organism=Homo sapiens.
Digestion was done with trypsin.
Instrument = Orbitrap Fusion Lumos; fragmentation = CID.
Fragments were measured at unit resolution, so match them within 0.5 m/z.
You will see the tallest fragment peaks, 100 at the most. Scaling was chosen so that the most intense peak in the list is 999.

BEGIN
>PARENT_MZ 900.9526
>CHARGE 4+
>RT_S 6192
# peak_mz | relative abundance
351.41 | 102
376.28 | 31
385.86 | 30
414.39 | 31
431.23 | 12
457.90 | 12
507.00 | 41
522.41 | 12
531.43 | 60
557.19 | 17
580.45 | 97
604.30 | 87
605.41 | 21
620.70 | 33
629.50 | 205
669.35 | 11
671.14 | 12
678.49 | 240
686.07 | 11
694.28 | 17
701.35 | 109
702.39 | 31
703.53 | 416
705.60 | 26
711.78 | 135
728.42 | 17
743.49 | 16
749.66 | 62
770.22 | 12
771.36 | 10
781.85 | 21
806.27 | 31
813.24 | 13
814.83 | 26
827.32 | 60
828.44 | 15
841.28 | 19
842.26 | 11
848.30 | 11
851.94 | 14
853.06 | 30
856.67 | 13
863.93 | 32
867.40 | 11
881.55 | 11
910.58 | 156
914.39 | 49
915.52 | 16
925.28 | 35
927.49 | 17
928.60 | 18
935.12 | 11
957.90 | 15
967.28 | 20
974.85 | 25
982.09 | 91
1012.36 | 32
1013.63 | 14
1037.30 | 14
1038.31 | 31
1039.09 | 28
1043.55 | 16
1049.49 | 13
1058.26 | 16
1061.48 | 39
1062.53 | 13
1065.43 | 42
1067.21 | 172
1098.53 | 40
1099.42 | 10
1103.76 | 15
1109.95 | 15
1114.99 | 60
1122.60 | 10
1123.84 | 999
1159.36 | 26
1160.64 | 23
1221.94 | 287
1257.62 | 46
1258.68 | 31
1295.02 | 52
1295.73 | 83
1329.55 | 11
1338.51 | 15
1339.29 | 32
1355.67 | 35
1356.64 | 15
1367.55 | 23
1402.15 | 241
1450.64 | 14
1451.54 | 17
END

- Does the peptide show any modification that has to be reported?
  Yes. What should be reported: a TMT 6/10/11-plex tag on the N-terminus, a TMT 6/10/11-plex tag on K8, phosphorylation on S22 and a TMT 6/10/11-plex tag on K26.

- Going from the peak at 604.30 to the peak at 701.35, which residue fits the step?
  They sit 97.05 apart, and that matches proline (P) (residue mass 97.05).

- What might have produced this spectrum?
  (tmt)-SWSEESLK(tmt)PSDNEQGLPVFSGS(ph)PPMK(tmt) [very likely]

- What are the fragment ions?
  b16 2+ 1123.84
b8 2+ 703.53
b18 2+ 1221.94
b22-H3PO4 2+ 1402.15
y10 2+ 678.49
y10-H3PO4 2+ 629.50
b15 2+ 1067.21
y4 701.35
y4 2+ 351.41
y8 2+ 580.45
y3 604.30
y8-H3PO4 2+ 531.43
b19 2+ 1295.02
y7-H3PO4 914.39
y10-H3PO4 1257.62
y18 2+ 1098.53
y8-H3PO4 1061.48
y10 1355.67
y6 925.28
y7 1012.36
y6-H3PO4 2+ 414.39
y1 376.28
y4 M+1 702.39
b11 2+ 853.06
y5-H3PO4 2+ 385.86
y8 1159.36
y9-H3PO4 1160.64
y3 M+1 605.41
y7-H3PO4 M+1 915.52
y10 M+1 1356.64
y8-H3PO4 M+1 1062.53